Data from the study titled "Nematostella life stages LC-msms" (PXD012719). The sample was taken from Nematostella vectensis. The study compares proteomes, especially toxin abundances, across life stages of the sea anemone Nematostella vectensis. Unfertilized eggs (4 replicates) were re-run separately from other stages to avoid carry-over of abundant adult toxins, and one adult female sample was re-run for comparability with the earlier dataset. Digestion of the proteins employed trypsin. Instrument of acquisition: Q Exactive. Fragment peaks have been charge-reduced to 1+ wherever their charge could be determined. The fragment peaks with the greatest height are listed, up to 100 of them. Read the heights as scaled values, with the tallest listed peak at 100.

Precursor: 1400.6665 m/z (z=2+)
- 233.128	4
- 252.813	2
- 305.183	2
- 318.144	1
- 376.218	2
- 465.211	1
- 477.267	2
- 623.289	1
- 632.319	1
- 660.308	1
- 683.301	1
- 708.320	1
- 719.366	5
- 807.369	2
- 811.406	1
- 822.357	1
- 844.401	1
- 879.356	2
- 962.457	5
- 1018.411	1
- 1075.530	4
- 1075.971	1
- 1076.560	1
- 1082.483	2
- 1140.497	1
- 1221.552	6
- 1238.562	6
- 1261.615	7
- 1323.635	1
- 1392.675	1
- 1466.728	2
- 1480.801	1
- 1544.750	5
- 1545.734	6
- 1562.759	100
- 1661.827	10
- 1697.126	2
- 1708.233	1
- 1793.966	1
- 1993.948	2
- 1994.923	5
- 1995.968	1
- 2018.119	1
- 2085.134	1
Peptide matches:
  GVWGPYFSNMVPGFWLNEGGQTATGK (confidence 0.90)
Formula: C130H182N32O36S
Calculated monoisotopic mass: 2799.3115 Da
Bond coverage: 11 of 25
Protein: FGGY carbohydrate kinase domain-containing protein (NEMVEDRAFT_v1g199753, A7RNK8)
Location: 313-338
Species: Nematostella vectensis
Measured neutral mass: 2799.318 Da
Annotation: 1562.76 (y15), 1661.83 (y16), 1261.62 (y12), 1545.73 (y15-17), 1221.55 (b11-17), 1238.56 (b11), 719.37 (y8), 962.46 (y10), 1544.75 (y15-18), 1075.53 (y11), 1993.95 (y19), 477.27 (y5), 305.18 (y3), 376.22 (y4), 807.37 (b7), 660.31 (b6), 318.14 (GPY internal), 465.21 (GPYF internal), 632.32 (a6)